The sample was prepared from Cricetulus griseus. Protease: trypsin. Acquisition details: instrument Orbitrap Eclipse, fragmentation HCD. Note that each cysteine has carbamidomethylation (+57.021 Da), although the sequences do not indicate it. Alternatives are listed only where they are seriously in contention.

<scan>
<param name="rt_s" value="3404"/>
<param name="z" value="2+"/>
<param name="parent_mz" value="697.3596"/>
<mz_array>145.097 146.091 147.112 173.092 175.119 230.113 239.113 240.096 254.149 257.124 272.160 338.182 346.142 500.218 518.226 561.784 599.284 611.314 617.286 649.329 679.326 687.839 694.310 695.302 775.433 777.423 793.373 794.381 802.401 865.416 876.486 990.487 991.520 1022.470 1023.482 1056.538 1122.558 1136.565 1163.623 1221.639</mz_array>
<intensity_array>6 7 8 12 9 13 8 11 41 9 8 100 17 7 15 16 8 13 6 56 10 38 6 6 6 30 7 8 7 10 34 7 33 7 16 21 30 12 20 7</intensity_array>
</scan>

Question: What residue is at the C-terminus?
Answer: That is arginine (R).

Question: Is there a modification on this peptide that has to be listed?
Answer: No.

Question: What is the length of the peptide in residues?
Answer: It contains 12 residues.

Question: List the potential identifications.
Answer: ATVMDVKPVDYR (99%)

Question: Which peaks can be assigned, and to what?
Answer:
175.12  y1 +R
338.18  y2 +Y
649.33  y5 +PVD
777.42  y6 +K
876.49  y7 +V
991.52  y8 +D
1122.56  y9 +M
561.78  y9^2
611.31  y10^2 +V
173.09  b2 +AT
272.16  b3 +V
518.23  b5 +MD
1056.54  b10
254.15  b3-H2O
500.22  b5-H2O
599.28  b6-H2O
145.10  a2
346.14  int VMD

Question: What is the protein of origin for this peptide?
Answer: Replication protein A subunit (Rpa1, A0A8C2LNG9), residues 594 to 605.

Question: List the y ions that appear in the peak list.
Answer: y1, y2, y5, y6, y7, y8, y9 and y10.

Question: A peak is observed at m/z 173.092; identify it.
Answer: The peak at m/z 173.092 comes from b2, that is, the first 2 residues (AT), charge 1+.